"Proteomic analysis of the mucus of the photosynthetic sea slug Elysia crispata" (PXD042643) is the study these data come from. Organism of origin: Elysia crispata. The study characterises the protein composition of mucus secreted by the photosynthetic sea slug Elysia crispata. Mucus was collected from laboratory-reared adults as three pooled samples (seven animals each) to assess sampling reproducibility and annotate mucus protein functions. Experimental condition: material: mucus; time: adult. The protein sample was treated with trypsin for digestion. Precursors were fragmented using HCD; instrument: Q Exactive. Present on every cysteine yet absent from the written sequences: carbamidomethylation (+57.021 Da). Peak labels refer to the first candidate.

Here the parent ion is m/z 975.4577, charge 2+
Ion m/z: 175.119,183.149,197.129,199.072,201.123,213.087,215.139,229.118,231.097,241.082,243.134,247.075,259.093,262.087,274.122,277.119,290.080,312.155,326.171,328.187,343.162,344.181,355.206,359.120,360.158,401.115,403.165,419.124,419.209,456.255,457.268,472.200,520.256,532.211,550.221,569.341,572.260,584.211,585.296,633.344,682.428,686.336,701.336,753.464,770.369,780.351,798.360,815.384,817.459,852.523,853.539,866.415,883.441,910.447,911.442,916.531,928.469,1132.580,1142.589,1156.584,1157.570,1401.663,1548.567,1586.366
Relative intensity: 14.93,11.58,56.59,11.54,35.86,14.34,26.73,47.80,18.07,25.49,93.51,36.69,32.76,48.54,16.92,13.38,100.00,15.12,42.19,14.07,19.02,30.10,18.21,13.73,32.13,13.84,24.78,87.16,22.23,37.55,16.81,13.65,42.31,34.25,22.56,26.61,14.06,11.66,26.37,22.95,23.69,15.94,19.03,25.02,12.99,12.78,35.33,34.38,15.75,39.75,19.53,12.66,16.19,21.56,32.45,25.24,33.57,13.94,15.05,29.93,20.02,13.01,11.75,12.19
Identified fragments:
m/z 550.221: y4
m/z 215.139: b2 +LT
m/z 344.181: b3 +E
m/z 457.268: b4 +L
m/z 701.336: b6 +ED
m/z 815.384: b7 +N
m/z 928.469: b8 +L
m/z 1156.584: b10 +ID
m/z 243.134: y2-H2O
m/z 532.211: y4-H2O
m/z 197.129: b2-H2O
m/z 326.171: b3-H2O
m/z 798.360: b7-NH3
m/z 910.447: b8-H2O
m/z 911.442: b8-NH3
m/z 343.162: internal DNL
m/z 359.120: internal EDN
m/z 360.158: internal IDM
m/z 401.115: internal CEE-H2O
m/z 403.165: internal LCE
m/z 419.124: internal CEE
Match: LTELEDNLIDMLCEEL (confidence 99%)
Chemical formula: C82H136N18O32S2
Error: -0.1 ppm
Intensity explained: 42%
Cleavages seen: 8 of 15
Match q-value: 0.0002
From protein: VWFA domain-containing protein (RRG08_025861, A0AAE0Y424)